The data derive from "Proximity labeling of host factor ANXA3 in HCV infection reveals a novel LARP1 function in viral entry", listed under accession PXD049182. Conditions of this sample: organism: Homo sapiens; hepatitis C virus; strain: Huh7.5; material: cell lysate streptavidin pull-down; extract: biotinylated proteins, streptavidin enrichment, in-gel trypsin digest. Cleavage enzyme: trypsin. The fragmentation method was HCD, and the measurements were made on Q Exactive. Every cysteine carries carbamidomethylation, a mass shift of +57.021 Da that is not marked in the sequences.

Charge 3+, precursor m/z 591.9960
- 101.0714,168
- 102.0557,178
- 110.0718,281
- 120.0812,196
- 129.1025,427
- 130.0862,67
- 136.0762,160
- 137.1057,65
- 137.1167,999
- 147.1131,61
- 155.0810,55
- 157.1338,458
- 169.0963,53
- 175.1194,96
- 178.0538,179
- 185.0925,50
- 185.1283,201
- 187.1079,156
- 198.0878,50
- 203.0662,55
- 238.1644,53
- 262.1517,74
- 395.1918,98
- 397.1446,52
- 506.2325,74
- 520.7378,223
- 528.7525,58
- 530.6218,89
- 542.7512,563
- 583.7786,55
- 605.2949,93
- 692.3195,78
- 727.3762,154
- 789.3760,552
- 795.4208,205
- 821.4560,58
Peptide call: AIK(+8.01)VEQATK(+8.01)PSFESGR(+10.01)
Confidence: strong, 85%
Runners-up: none of these (very weak, 15%)
Modified residues: a heavy SILAC label on K3, a heavy SILAC label on K9 and a heavy SILAC label on R16
Precursor mass error: +1.7 ppm
Share of listed intensity explained: 38%
Backbone bonds with an ion: 6 of 15
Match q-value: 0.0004
From protein: RNA-binding motif protein, X chromosome (RBMX, P38159)
Observed mass: 1772.966 Da
Order taken from the database: A1-I2, V4-K9, F12-G15
Ion assignments: 605.2949: y5, 692.3195: y6, 789.3760: y7, 395.1918: y7^2+, 727.3762: y13^2+, 530.6218: y14^3+, 185.1283: b2, 795.4208: b15^2+, 157.1338: a2, 101.0714: imm Q, 102.0557: imm E, 120.0812: imm F